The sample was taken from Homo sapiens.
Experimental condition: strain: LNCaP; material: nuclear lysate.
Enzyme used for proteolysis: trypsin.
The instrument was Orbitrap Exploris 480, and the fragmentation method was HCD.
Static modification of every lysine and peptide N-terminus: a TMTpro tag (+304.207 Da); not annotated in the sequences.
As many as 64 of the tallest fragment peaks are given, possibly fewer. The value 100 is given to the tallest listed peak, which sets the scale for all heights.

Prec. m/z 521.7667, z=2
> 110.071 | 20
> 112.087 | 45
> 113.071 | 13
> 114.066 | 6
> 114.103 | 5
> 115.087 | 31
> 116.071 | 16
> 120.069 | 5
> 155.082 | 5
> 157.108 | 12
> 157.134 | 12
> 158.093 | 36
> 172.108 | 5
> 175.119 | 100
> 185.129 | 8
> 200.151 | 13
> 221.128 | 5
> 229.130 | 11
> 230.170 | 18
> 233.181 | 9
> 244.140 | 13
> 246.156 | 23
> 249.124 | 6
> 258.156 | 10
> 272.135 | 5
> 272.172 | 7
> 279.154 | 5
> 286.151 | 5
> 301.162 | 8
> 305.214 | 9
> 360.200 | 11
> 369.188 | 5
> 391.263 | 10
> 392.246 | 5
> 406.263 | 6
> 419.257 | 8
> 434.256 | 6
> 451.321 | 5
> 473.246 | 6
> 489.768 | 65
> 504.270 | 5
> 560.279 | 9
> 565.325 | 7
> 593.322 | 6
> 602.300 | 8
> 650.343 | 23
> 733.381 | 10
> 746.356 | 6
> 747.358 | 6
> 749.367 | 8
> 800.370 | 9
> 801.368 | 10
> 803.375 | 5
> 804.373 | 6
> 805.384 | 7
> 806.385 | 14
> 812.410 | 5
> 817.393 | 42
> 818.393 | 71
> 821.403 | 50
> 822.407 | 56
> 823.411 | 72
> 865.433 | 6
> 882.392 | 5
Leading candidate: NSSGM(ox)AR [0.98]
Modifications: oxidation on M5
Elemental formula: C34[13C]7H72N12[15N]2O15S
Theoretical neutral mass: 1041.5198 Da
Explained intensity: 37%
Bond coverage: 5 of 6
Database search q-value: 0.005
Protein: Protein DEK (DEK, P35659)
Taxon: Homo sapiens
Residues whose order the peaks leave open: none
Explained peaks:
* 112.087 = immonium R-NH3
* 157.108 = y1-H2O
* 158.093 = y1-NH3
* 175.119 = y1
* 229.130 = y2-NH3
* 246.156 = y2
* 305.214 = tag ion
* 391.263 = a1
* 419.257 = b1
* 473.246 = y5-CH4SO
* 489.768 = prec-CH4SO²⁺
* 560.279 = y6-CH4SO
* 565.325 = a3
* 593.322 = b3
* 650.343 = b4
* 733.381 = b5-CH4SO